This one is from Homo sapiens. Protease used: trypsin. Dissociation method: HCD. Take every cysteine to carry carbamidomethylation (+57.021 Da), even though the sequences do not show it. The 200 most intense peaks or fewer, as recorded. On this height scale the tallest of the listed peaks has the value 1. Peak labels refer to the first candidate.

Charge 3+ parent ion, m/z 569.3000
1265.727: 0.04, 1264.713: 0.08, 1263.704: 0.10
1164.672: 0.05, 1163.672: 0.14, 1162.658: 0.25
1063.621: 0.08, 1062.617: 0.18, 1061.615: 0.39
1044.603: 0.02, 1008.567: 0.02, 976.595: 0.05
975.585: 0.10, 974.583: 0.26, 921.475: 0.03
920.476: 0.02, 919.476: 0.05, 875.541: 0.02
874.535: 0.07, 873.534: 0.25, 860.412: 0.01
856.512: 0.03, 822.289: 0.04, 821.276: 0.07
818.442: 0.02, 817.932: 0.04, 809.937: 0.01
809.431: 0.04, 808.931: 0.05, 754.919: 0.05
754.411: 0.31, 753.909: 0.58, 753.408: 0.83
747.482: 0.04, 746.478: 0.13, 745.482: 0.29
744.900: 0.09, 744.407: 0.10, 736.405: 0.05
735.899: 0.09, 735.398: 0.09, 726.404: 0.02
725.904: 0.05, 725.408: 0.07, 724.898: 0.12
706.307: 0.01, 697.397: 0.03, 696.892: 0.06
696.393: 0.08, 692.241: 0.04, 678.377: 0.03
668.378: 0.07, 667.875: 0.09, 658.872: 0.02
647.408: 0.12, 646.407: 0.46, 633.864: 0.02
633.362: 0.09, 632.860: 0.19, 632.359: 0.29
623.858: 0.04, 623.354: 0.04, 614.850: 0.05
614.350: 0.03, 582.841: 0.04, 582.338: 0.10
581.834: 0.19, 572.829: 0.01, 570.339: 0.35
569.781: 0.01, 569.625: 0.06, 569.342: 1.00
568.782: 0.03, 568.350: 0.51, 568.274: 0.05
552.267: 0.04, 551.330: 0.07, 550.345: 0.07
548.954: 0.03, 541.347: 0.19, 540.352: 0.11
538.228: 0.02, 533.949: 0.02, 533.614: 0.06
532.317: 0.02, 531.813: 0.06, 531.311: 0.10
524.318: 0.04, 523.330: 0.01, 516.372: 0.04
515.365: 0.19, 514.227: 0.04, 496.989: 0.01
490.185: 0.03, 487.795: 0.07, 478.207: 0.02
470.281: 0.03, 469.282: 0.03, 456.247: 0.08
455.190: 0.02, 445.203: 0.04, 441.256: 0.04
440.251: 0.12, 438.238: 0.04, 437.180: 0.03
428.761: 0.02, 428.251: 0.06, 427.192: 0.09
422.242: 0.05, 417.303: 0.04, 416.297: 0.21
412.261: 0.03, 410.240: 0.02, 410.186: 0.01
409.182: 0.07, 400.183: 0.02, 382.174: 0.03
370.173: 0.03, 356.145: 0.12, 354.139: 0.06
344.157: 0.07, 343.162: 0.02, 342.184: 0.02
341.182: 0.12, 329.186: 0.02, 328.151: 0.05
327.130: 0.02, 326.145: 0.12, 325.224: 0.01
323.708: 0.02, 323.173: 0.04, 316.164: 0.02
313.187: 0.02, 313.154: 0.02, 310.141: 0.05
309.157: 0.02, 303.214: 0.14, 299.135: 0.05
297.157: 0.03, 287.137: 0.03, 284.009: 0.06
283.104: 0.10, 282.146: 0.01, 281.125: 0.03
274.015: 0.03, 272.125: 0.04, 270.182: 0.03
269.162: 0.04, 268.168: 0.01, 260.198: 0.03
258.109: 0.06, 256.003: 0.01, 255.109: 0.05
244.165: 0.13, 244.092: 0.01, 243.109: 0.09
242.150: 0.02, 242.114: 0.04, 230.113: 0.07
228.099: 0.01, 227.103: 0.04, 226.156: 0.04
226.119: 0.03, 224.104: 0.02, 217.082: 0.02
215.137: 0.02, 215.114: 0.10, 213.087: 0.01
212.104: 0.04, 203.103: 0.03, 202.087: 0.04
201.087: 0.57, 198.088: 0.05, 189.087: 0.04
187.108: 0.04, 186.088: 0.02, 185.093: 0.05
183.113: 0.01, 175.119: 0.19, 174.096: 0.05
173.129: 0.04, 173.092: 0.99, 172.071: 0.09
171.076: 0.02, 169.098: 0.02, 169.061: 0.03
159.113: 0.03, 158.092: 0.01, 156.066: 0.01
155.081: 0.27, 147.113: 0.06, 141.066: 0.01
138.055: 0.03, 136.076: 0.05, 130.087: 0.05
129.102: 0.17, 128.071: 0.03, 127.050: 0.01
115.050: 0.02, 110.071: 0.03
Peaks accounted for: 115.05 = internal GG; 158.09 = y1-NH3; 171.08 = internal TS-H2O; 172.07 = internal GGG; 173.09 = a2; 174.10 = a2 M+1; 175.12 = y1; 185.09 = internal TT-H2O; 186.09 = internal GGA; 189.09 = internal TS; 201.09 = b2; 203.10 = internal TT; 230.11 = a3; 243.11 = internal GGGA; 244.09 = internal EGG; 258.11 = b3; 287.14 = internal GGAT; 303.21 = y2; 323.71 = y5²⁺; 354.14 = b5-H2O; 416.30 = y3; 417.30 = y3 M+1; 428.76 = y7-NH3²⁺; 487.80 = y8²⁺; 515.37 = y4; 516.37 = y4 M+1; 531.31 = y9²⁺; 531.81 = y9²⁺ M+1; 532.32 = y9²⁺ M+2; 572.83 = y10-H2O²⁺; 581.83 = y10²⁺; 582.34 = y10²⁺ M+1; 582.84 = y10²⁺ M+2; 623.35 = y11-H2O²⁺; 623.86 = y11-H2O²⁺ M+1; 632.36 = y11²⁺; 632.86 = y11²⁺ M+1; 633.36 = y11²⁺ M+2; 633.86 = y11²⁺ M+3; 646.41 = y5; 647.41 = y5 M+1; 658.87 = y12-H2O²⁺; 667.88 = y12²⁺; 668.38 = y12²⁺ M+1; 696.39 = y13²⁺; 696.89 = y13²⁺ M+1; 697.40 = y13²⁺ M+2; 724.90 = y14²⁺; 744.41 = y15-H2O²⁺; 745.48 = y6; 753.41 = y15²⁺; 753.91 = y15²⁺ M+1; 754.41 = y15²⁺ M+2; 754.92 = y15²⁺ M+3; 808.93 = y16-H2O²⁺; 809.43 = y16-H2O²⁺ M+1; 809.94 = y16-H2O²⁺ M+2; 817.93 = y16²⁺; 856.51 = y7-NH3; 873.53 = y7; 874.54 = y7 M+1; 875.54 = y7 M+2; 974.58 = y8; 975.59 = y8 M+1; 976.60 = y8 M+2; 1061.62 = y9; 1062.62 = y9 M+1; 1063.62 = y9 M+2; 1162.66 = y10; 1163.67 = y10 M+1; 1164.67 = y10 M+2; 1263.70 = y11; 1264.71 = y11 M+1; 1265.73 = y11 M+2
Match: AEGGGATTSTQVMVIKR
Match probability: 99%
Intensity explained: 57%; Bonds covered: 16 of 16